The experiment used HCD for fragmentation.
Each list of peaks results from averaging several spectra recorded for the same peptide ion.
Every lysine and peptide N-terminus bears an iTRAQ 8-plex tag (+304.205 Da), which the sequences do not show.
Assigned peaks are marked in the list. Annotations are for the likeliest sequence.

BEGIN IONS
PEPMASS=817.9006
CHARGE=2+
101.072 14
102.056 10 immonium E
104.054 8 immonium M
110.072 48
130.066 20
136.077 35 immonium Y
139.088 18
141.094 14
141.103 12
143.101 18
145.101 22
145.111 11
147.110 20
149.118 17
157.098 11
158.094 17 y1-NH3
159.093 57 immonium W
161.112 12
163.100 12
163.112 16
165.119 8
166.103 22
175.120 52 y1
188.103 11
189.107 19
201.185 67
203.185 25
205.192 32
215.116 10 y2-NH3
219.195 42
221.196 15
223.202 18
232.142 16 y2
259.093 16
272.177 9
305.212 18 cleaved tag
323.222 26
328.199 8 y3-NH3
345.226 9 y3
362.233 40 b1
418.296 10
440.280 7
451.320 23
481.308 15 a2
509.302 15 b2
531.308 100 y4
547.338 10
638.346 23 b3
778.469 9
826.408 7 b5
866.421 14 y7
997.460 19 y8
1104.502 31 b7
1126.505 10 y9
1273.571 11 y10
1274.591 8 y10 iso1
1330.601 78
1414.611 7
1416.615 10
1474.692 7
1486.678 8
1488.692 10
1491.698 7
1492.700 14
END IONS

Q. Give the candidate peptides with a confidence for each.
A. GFEMGYDWLGR
Certainty: very high, 99%

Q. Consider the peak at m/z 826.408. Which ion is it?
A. That peak, m/z 826.408, is b5: the first 5 residues (GFEMG), charge 1+.

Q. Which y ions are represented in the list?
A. y1, y2, y3, y4, y7, y8, y9 and y10.

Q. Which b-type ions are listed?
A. b1, b2, b3, b5 and b7.

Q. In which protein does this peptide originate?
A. Outer membrane protein A (ompA, P0A910), residues 71 to 81.